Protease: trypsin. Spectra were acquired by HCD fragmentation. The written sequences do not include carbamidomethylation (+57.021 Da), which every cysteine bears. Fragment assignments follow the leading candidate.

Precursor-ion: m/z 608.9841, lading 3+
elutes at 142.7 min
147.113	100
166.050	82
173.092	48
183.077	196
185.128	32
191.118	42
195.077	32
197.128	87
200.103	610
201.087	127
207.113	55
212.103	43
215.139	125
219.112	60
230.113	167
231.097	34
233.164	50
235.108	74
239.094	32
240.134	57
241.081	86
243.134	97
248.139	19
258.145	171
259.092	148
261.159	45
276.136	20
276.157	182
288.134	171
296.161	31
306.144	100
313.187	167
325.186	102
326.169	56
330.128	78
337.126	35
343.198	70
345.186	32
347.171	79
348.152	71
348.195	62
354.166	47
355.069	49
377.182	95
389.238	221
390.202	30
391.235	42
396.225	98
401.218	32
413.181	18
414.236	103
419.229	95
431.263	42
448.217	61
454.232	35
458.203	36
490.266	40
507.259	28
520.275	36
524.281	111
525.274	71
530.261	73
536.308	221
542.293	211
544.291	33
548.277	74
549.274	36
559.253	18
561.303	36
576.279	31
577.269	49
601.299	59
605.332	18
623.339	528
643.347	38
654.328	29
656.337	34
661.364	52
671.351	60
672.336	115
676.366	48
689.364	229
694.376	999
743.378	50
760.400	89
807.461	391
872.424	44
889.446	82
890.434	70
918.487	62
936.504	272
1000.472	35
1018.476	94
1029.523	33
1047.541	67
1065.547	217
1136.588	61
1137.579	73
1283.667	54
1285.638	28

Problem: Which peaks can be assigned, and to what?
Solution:
147.113 → y1
173.092 → internal-AE-CO
183.077 → b2-NH3
185.128 → internal-IA
191.118 → internal-FA-CO
197.128 → internal-IT-H2O
200.103 → b2
201.087 → internal-AE
207.113 → internal-SF-CO
212.103 → internal-TQ-H2O
215.139 → internal-IT
219.112 → internal-FA
230.113 → internal-TQ
231.097 → internal-EE-CO
233.164 → internal-FL-CO
235.108 → internal-SF
241.081 → internal-EE-H2O
243.134 → internal-EI
248.139 → internal-QF-CO
258.145 → y2-H2O
259.092 → internal-EE
261.159 → internal-FL
276.136 → internal-QF
276.157 → y2
288.134 → internal-ASF-H2O
296.161 → b3-NH3
306.144 → internal-ASF
313.187 → b3
325.186 → internal-QIT-H2O
330.128 → internal-AEE
343.198 → internal-QIT
347.171 → internal-QFA
377.182 → internal-TQF
389.238 → y3
390.202 → internal-FLE
396.225 → b4-H2O
414.236 → b4
419.229 → internal-IASF
448.217 → internal-TQFA
490.266 → internal-ITQF
524.281 → b5-H2O
536.308 → y4
542.293 → b5
605.332 → y5-H2O
623.339 → y5
661.364 → a6
671.351 → b6-H2O
672.336 → b6-NH3
676.366 → y6-H2O
689.364 → b6
694.376 → y6
743.378 → b7-NH3
760.400 → b7
807.461 → y7
872.424 → b8-NH3
889.446 → b8
918.487 → y8-H2O
936.504 → y8
1000.472 → b9-H2O
1018.476 → b9
1047.541 → y9-H2O
1065.547 → y9
1136.588 → y10

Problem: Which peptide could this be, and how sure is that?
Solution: AQITQFAEEIASFLEK, 99%

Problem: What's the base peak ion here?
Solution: You are looking at y6 at m/z 694.376, which corresponds to the last 6 residues (ASFLEK), charge 1+.

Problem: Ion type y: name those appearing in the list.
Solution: y1, y2, y3, y4, y5, y6, y7, y8, y9 and y10.

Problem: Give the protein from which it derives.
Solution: Phosphoglucosamine mutase (glmM, Q6MLS4, Bdellovibrio bacteriovorus), residues 439 to 454.

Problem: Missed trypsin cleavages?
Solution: There are none.